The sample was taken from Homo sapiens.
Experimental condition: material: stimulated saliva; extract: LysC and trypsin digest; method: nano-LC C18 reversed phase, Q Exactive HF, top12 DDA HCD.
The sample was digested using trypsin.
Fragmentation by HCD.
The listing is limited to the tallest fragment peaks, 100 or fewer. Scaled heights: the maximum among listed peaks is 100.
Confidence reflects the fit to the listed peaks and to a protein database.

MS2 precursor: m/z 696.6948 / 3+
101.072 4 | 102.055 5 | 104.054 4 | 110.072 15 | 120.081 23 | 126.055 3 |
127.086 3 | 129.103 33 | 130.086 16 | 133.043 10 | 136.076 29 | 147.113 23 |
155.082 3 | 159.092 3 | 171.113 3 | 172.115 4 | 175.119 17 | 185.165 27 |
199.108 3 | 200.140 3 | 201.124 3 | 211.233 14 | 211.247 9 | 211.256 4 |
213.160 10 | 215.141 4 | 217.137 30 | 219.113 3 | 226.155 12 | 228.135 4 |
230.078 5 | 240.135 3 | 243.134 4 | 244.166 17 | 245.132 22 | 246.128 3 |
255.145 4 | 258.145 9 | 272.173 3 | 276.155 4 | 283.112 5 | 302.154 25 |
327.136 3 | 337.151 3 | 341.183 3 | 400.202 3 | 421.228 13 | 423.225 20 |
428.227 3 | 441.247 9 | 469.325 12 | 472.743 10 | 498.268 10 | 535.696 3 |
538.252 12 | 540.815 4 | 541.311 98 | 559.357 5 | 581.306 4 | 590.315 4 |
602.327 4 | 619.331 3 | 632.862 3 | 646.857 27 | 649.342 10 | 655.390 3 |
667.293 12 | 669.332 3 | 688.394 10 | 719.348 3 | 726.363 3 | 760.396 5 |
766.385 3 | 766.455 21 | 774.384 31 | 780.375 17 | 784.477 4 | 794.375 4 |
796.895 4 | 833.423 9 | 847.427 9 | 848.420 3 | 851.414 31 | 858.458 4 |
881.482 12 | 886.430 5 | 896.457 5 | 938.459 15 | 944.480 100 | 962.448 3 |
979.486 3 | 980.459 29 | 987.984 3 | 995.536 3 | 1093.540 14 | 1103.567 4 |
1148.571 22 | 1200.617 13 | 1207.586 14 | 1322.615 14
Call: LVGRDPKN(deam)NLEALEDFEK
Certainty: 0.99
Calculated monoisotopic mass: 2087.0535 Da | Precursor error: +4.3 ppm | Matched intensity: 50% | Bonds covered: 14 of 17 | Protein match: Lipocalin-1 (LCN1, P31025) | Location: 133-150 | Precursor neutral mass: 2087.063 Da | Residues the ladder does not order: G3-D5, P6-K7
Peak labels: 541.311: b5, 129.103: y1-H2O, 774.384: y13(2+), 851.414: y7, 980.459: y8, 185.165: a2, 147.113: y1, 120.081: imm. F, 766.455: b7, 423.225: y3, 780.375: y6, 130.086: y1-NH3, 938.459: y16(2+), 1207.586: y10, 1322.615: y11, 1093.540: y9, 226.155: int(PK), 667.293: y5, 881.482: b8, 538.252: y4, 498.268: b9(2+), 213.160: b2, 441.247: b8(2+), 833.423: b15(2+), 258.145: y2-H2O, 102.055: imm. E, 230.078: int(N(deam)N), 243.134: int(LE), 276.155: y2, 228.135: int(NL), 215.141: int(LE-CO), 341.183: int(DPK), 987.984: y17(2+), 962.448: y8-H2O, 200.140: int(NL-CO), 979.486: y17-NH3(2+), 619.331: b11(2+), 995.536: b9, 428.227: int(VGRD)